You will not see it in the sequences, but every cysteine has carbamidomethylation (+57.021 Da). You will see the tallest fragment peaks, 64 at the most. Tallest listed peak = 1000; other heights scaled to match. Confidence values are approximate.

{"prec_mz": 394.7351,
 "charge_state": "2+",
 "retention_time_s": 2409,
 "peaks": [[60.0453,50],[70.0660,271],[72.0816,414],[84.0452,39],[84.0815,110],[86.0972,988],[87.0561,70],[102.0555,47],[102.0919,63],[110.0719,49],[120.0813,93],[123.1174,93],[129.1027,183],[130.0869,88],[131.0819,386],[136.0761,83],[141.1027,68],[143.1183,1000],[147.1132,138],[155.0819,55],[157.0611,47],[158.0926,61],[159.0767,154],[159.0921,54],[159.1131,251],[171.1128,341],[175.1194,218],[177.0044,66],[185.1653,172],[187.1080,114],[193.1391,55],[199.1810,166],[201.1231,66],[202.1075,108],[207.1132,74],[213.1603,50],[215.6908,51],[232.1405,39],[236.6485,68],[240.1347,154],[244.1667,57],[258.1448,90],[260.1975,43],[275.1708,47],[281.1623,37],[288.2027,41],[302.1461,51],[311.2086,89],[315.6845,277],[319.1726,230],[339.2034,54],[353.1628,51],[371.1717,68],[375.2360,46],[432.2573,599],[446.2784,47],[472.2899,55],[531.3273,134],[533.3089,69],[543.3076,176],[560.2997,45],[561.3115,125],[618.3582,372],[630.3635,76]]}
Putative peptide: GLSVLSGR
Match confidence: 0.99
Monoisotopic mass: 787.4552 Da | Explained intensity: 57% | Cleavages seen: 6 of 7 | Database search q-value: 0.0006 | Protein match: ZC3H15/TMA46 family C-terminal domain-containing protein (Esi_0082_0053, D8LTJ1) | Protein positions: 182-189
Fragment annotation: y1 = 175.12, y2 = 232.14, y3 = 319.17, y4 = 432.26, y5 = 531.33, y6 = 618.36, b2 = 171.11, b3 = 258.14, y1-NH3 = 158.09, y3-NH3 = 302.15, b3-H2O = 240.13, b4-H2O = 339.20, a2 = 143.12, int(SV-CO) = 159.11, int(VL-CO) = 185.17, int(SV) = 187.11, int(LS) = 201.12, int(VL) = 213.16, immonium S = 60.05, immonium V = 72.08, immonium L/I = 86.10

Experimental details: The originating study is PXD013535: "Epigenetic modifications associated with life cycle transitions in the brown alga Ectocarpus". The analysed material came from Ectocarpus siliculosus. Conditions of this sample: strain: Ec32; material: histones from isolated nuclei; extract: acid-extracted histones, SDS-PAGE gel band, protease digest. Protein digestion was performed with trypsin. The fragmentation method was HCD, and the measurements were made on Q Exactive HF-X.